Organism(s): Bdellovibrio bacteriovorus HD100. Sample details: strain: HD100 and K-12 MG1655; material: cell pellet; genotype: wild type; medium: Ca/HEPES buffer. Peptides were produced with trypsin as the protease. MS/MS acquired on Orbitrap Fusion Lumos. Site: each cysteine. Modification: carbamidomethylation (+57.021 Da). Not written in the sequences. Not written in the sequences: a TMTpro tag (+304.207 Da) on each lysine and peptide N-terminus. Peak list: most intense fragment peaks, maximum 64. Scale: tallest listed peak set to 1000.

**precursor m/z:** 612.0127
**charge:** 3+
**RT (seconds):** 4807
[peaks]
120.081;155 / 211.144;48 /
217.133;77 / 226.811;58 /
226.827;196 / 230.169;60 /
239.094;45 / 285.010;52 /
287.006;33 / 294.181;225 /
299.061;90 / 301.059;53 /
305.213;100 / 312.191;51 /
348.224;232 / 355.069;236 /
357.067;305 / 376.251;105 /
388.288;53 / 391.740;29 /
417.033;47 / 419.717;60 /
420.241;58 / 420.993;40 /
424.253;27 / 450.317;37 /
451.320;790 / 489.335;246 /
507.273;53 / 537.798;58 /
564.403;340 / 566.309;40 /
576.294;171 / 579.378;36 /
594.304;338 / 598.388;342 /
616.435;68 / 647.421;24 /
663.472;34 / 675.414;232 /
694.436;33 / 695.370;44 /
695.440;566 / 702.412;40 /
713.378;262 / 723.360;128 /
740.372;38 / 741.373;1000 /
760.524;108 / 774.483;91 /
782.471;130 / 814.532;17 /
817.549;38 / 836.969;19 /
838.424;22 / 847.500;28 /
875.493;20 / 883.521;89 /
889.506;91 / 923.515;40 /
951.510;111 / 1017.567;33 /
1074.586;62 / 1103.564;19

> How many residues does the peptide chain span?
The peptide has 11 residues.

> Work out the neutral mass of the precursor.
1833.016 Da, found by subtracting 1.00728 from the m/z and multiplying the difference by 3.

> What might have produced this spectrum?
DSSFPLTSPFK (very high)

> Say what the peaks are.
m/z 451.320: y1
m/z 598.388: y2
m/z 695.440: y3
m/z 348.224: y3++
m/z 782.471: y4
m/z 391.740: y4++
m/z 883.521: y5
m/z 420.241: b1
m/z 507.273: b2
m/z 594.304: b3
m/z 741.373: b4
m/z 838.424: b5
m/z 951.510: b6
m/z 576.294: b3-H2O
m/z 723.360: b4-H2O
m/z 566.309: a3
m/z 713.378: a4
m/z 923.515: a6
m/z 211.144: internal PL
m/z 294.181: internal PLT-H2O
m/z 312.191: internal PLT
m/z 120.081: Imm-F
m/z 305.213: whole tag
Further peaks fit a co-eluting peptide: AIWVDQGPVLK/3 at m/z 612.04, with b2 489.335, y2 564.403, y3 663.472, b3 675.414, y4 760.524, b4 774.483, y5 817.549, b5 889.506, b6 1017.567, b7 1074.586